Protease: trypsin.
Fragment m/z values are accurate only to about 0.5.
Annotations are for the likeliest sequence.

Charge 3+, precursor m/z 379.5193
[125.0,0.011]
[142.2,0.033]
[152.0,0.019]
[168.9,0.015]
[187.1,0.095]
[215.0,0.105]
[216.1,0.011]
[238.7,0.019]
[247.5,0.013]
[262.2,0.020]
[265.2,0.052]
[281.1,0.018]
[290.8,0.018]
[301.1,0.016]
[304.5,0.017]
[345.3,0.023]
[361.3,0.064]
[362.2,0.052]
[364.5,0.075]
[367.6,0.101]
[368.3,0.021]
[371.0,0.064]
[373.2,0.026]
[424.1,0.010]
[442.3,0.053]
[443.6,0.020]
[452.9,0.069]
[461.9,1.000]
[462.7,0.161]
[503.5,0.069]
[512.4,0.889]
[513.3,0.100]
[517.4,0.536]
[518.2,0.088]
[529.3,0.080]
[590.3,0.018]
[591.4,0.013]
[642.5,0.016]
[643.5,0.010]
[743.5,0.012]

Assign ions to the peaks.
461.9 y9++, 512.4 y10++ +T, 215.0 b2 +IT, 442.3 b4 +NI, 529.3 b5 +S, 265.2 b5++, 452.9 y9-H2O++, 187.1 a2 or y2-NH3

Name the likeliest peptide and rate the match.
ITNISSDDSGK [almost certain, 98%]

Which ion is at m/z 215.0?
Peak at m/z 215.0, assigned b2: the first 2 residues (IT), charge 1+.

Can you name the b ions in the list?
b2, b4 and b5.